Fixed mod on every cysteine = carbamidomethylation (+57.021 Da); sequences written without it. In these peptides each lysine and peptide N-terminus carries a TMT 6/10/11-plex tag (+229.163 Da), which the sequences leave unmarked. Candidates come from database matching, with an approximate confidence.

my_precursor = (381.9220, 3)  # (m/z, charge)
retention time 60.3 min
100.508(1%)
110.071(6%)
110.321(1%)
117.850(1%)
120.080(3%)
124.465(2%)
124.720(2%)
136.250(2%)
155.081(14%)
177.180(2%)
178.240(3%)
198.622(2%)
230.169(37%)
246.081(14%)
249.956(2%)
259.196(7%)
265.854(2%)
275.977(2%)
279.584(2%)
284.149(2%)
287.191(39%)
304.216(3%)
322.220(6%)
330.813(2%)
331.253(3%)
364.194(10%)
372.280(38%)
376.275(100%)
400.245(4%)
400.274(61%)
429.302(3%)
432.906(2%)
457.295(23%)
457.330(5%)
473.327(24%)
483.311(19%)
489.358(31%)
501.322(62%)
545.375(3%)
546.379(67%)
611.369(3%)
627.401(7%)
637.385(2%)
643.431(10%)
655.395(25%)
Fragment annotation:
| m/z | ion |
|---|---|
| 376.28 | y1 |
| 489.36 | y2 |
| 546.38 | y3 |
| 643.43 | y4 |
| 322.22 | y4 2+ |
| 287.19 | b1 |
| 400.27 | b2 |
| 501.32 | b3 |
| 655.40 | b5 |
| 483.31 | b3-H2O |
| 637.39 | b5-H2O |
| 259.20 | a1 |
| 372.28 | a2 |
| 473.33 | a3 |
| 627.40 | a5 |
| 155.08 | int. PG |
| 230.17 | whole tag |
Peptide call: GLTPGLK - confident
Mods: only the fixed ones
Theoretical neutral mass: 1142.7429 Da
Precursor error: +1.1 ppm
Share of listed intensity explained: 83%
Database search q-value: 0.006

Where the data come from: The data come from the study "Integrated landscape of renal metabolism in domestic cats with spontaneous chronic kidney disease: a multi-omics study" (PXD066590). Sample species: Felis catus. Sample conditions: material: kidney cortex. Peptides were generated by digestion with trypsin. Spectra were acquired on Orbitrap Fusion Lumos.